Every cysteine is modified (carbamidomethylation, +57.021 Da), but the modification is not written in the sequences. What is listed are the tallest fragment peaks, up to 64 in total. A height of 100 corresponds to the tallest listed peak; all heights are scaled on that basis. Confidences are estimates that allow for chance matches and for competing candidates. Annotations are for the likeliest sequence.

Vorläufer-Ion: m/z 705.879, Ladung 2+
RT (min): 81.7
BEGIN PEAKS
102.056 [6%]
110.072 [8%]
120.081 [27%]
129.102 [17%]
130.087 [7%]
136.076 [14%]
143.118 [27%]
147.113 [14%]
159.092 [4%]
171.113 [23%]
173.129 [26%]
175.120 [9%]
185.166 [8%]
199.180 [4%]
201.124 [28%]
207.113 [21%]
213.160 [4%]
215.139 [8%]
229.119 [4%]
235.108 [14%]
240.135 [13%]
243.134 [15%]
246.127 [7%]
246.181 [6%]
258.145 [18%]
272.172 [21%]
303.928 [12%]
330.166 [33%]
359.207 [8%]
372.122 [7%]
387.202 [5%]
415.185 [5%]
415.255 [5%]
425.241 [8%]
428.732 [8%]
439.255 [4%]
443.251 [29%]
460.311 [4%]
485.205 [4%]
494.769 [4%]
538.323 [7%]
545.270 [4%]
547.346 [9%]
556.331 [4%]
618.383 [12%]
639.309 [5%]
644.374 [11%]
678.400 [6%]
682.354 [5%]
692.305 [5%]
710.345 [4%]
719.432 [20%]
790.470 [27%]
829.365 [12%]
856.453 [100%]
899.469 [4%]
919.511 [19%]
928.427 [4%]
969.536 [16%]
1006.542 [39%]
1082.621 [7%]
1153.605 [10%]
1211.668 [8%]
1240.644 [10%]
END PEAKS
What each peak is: 147.113 y1 +K | 246.181 y2 +V | 460.311 y4 +TL | 547.346 y5 +S | 618.383 y6 +A | 719.432 y7 +T | 790.470 y8 +A | 919.511 y9 +E | 1006.542 y10 +S | 1153.605 y11 +F | 1240.644 y12 +S | 171.113 b2 +GL | 258.145 b3 +S | 129.102 y1-H2O | 130.087 y1-NH3 | 494.769 y10-H2O++ | 240.135 b3-H2O | 387.202 b4-H2O | 143.118 a2 | 102.056 imm(E) | 120.081 imm(F)
Possible sequences:
1. GLSFSEATASTLVK, probability 0.99
Calculated monoisotopic mass: 1409.7402 Da
Intensity explained: 38%
Cleavages seen: 11 of 13
Source protein: Gamma-adducin (Add3, Q9QYB5)
Protein positions: 178-191
Species: Mus musculus
Measured neutral mass: 1409.743 Da
Order taken from the database: G1-L2, T11-L12
Probable co-eluting peptide: TVELLPDGAANLAK (2+, m/z 706.39): 201.124 b2 | 330.166 b3 | 443.251 b4 | 556.331 b5 | 644.374 y7 | 856.453 y9 | 969.536 y10 | 1082.621 y11 | 1211.668 y12

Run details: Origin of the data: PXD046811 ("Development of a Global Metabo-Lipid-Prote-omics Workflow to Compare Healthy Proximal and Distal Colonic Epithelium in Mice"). The sample under study is from Mus musculus. Sample conditions: genotype: wild type; health: healthy. For digestion, trypsin was used. Fragmentation was carried out by HCD, with Q Exactive HF-X as the instrument.